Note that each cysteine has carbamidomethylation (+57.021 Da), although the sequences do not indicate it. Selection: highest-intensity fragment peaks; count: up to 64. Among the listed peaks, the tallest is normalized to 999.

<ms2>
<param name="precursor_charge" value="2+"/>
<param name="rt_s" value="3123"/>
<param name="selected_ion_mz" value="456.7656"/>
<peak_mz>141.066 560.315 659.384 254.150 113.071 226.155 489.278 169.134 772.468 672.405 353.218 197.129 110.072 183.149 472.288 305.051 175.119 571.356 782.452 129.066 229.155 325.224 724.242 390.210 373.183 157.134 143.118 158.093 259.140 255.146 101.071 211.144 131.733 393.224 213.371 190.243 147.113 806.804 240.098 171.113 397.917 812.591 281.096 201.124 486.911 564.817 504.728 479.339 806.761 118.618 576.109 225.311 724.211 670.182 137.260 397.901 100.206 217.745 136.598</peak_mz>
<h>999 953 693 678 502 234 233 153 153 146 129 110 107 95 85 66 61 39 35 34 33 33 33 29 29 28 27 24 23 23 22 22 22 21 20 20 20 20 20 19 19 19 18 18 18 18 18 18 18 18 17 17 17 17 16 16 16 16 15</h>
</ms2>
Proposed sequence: [Carbamyl]-PLVAVNTR, probability 90%
Modified residues: carbamylation on the N-terminus
Elemental formula: C39H69N13O12
Monoisotopic mass: 911.5189 Da
Precursor error: -2.4 ppm
Share of listed intensity explained: 76%
Protein: E3 ubiquitin-protein ligase RNF169 (RNF169, Q8NCN4)
Residues: 476-483
Protein's organism: Homo sapiens
Order taken from the database: N6-T7
Matched peaks: 141.066 b1; 560.315 y5; 659.384 y6; 254.150 b2; 113.071 a1; 226.155 a2; 489.278 y4; 772.468 y7; 353.218 b3; 175.119 y1; 325.224 a3; 390.210 y3; 373.183 y3-NH3; 143.118 internal VA-CO; 158.093 y1-NH3; 259.140 y2-NH3; 171.113 internal VA

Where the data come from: Taxon: Homo sapiens. Recorded for this sample: strain: U2OS; material: cells; method: Q Exactive HF; fraction: F4. Cleavage enzyme: trypsin. Peptide fragmentation: HCD.